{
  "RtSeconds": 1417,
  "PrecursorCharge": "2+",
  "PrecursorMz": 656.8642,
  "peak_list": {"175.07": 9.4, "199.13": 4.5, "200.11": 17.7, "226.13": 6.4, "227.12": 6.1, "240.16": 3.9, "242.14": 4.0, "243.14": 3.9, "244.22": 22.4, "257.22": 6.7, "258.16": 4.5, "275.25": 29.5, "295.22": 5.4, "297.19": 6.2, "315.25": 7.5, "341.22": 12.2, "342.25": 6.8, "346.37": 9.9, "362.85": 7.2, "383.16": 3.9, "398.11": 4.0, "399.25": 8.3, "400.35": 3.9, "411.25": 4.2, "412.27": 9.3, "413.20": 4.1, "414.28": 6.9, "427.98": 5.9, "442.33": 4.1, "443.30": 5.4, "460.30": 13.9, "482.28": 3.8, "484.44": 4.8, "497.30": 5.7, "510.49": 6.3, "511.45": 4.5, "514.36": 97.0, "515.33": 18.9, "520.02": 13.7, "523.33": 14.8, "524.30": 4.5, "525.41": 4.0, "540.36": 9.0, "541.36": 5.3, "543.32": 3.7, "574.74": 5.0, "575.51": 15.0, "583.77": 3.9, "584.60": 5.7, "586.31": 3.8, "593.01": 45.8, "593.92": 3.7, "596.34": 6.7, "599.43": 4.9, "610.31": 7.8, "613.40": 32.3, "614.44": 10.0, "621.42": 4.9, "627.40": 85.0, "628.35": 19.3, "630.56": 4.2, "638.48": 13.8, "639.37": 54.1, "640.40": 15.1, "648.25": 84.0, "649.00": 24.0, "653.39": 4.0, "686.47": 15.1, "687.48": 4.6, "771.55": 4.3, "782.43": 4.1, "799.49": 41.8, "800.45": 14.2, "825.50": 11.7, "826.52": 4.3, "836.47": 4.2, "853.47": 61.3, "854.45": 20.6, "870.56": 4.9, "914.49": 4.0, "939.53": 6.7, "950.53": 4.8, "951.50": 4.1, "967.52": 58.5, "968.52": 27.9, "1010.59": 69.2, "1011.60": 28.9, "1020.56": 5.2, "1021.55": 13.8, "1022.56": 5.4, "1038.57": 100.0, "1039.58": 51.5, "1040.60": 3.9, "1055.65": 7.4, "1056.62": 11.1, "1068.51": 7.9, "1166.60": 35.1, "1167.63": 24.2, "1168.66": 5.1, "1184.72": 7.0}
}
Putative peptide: RLEDLPENAKK
Confidence: firm
Modifications: none
Molecular formula: C56H97N17O19
Error: -0.6 ppm
Share of listed intensity explained: 60%
Backbone bonds with an ion: 8 of 10
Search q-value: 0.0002
Order not fixed by the main ion series: R1-E3
Peaks accounted for: a2 = 242.14 | y2-H2O = 257.22 | y2 = 275.25 | y5 2+ = 295.22 | y3 = 346.37 | b3 = 399.25 | y4-H2O = 442.33 | y4-NH3 = 443.30 | y4 = 460.30 | b4-NH3 = 497.30 | b4 = 514.36 | b4 M+1 = 515.33 | b9 2+ = 520.02 | a5 = 599.43 | b5-NH3 = 610.31 | b5 = 627.40 | b5 M+1 = 628.35 | p-H2O 2+ = 648.25 | y6 = 686.47 | y6 M+1 = 687.48 | y7-NH3 = 782.43 | y7 = 799.49 | y7 M+1 = 800.45 | a7 = 825.50 | b7-NH3 = 836.47 | b7 = 853.47 | b7 M+1 = 854.45 | y8 = 914.49 | a8 = 939.53 | b8-NH3 = 950.53 | b8 = 967.52 | b8 M+1 = 968.52 | b9-H2O = 1020.56 | b9-NH3 = 1021.55 | b9-NH3 M+1 = 1022.56 | b9 = 1038.57 | b9 M+1 = 1039.58 | b10 = 1166.60 | b10 M+1 = 1167.63

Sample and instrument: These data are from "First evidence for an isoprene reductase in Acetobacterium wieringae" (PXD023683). Sample details: organism: enrichment culture (Acetobacterium wieringae and Comamonas sp.); material: cells; medium: H2/bicarbonate minimal medium; treatment: no isoprene; time: 10 days. enzyme=trypsin. The instrument was Orbitrap Fusion Lumos, and the fragmentation method was HCD. Low-resolution MS/MS; allow 0.5 m/z on fragment masses.